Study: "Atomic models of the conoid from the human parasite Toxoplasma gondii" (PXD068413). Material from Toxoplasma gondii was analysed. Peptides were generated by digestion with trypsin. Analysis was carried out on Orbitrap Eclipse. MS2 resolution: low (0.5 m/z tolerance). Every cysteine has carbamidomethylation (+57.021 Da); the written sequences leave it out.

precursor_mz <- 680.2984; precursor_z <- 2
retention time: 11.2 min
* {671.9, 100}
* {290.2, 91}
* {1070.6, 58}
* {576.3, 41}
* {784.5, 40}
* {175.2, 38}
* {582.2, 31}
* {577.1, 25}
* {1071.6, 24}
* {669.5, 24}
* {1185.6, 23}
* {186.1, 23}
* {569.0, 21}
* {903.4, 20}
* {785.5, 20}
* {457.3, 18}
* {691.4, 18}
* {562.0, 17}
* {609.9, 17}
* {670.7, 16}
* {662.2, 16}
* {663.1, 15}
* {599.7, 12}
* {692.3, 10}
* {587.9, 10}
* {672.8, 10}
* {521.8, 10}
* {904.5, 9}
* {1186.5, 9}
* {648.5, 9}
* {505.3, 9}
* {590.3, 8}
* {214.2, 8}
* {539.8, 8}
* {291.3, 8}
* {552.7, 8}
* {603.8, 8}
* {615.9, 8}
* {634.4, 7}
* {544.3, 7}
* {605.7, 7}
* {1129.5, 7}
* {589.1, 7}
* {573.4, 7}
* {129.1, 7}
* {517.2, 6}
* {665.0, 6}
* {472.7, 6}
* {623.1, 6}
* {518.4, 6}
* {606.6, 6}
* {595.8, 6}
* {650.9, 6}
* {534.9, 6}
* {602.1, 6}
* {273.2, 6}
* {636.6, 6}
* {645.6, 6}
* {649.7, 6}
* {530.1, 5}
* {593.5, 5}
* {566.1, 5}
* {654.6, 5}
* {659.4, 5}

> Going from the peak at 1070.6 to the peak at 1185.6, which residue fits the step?
The separation is 115.0, consistent with aspartate (D) at residue mass 115.0.

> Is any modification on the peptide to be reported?
No, none.

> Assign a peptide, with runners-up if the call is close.
NVSRPDDGNDDR
Confidence: secure, 99%

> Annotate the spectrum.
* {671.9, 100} ?
* {290.2, 91} y2
* {1070.6, 58} b10
* {576.3, 41} y5
* {784.5, 40} b7
* {175.2, 38} y1
* {582.2, 31} ?
* {577.1, 25} ?
* {1071.6, 24} b10 M+1
* {669.5, 24} b6
* {1185.6, 23} b11
* {186.1, 23} a2
* {569.0, 21} ?
* {903.4, 20} y8
* {785.5, 20} b7 M+1
* {457.3, 18} b4
* {691.4, 18} y6
* {562.0, 17} ?
* {609.9, 17} ?
* {670.7, 16} ?
* {662.2, 16} ?
* {663.1, 15} ?
* {599.7, 12} ?
* {692.3, 10} y6 M+1
* {587.9, 10} ?
* {672.8, 10} ?
* {521.8, 10} ?
* {904.5, 9} y8 M+1
* {1186.5, 9} b11 M+1
* {648.5, 9} ?
* {505.3, 9} ?
* {590.3, 8} ?
* {214.2, 8} b2
* {539.8, 8} ?
* {291.3, 8} ?
* {552.7, 8} ?
* {603.8, 8} ?
* {615.9, 8} ?
* {634.4, 7} ?
* {544.3, 7} ?
* {605.7, 7} ?
* {1129.5, 7} y10-NH3
* {589.1, 7} ?
* {573.4, 7} ?
* {129.1, 7} ?
* {517.2, 6} ?
* {665.0, 6} ?
* {472.7, 6} ?
* {623.1, 6} ?
* {518.4, 6} ?
* {606.6, 6} ?
* {595.8, 6} ?
* {650.9, 6} ?
* {534.9, 6} ?
* {602.1, 6} ?
* {273.2, 6} ?
* {636.6, 6} ?
* {645.6, 6} ?
* {649.7, 6} ?
* {530.1, 5} ?
* {593.5, 5} ?
* {566.1, 5} ?
* {654.6, 5} ?
* {659.4, 5} ?

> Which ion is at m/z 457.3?
Peak m/z 457.3 -> b4: the first 4 residues (NVSR), charge 1+.